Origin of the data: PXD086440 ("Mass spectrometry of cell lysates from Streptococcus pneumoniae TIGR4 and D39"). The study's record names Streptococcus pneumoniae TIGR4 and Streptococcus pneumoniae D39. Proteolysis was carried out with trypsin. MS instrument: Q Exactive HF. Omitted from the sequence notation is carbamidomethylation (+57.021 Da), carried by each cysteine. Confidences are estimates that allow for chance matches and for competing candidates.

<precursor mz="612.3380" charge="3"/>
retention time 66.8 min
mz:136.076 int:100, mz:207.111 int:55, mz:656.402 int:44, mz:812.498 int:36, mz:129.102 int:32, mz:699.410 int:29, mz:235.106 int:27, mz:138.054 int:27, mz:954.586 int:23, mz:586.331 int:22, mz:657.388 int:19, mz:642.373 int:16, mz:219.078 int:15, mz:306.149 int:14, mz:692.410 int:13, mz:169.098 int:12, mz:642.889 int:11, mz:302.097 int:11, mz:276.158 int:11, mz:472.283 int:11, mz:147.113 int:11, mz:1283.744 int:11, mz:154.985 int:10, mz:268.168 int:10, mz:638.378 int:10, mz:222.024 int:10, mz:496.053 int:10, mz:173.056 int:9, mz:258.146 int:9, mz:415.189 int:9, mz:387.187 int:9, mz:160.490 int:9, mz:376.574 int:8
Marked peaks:
147.11 y1+ +K
276.16 y2+ +E
656.40 y6+
954.59 y9+ +GLK
1283.74 y12+ +SEL
642.37 y12++
235.11 b2+ +YA
306.15 b3+ +A
129.10 y1-H2O+
258.15 y2-H2O+
638.38 y6-H2O+
207.11 a2+
169.10 PA internal
219.08 AM[Oxidation] internal
268.17 PAV internal
387.19 SELG internal
136.08 Y immonium
Plausible peptides:
* YAAM[Oxidation]VSELGLKPAVLEK 0.90
Chemical formula: C83H139N19O25S
Theoretical neutral mass: 1833.9910 Da
Precursor mass error: +0.6 ppm
Matched intensity: 63%
Backbone bonds with an ion: 7 of 16
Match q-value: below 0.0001
Protein match: Aspartokinase (SPD_0377, A0A0H2ZN74)
Location: 76-92
Protein's organism: Streptococcus pneumoniae
Observed mass: 1833.992 Da
Stretches of unproven order: Y1-A2, M4-V5, S6-L8, G9-K11, P12-L15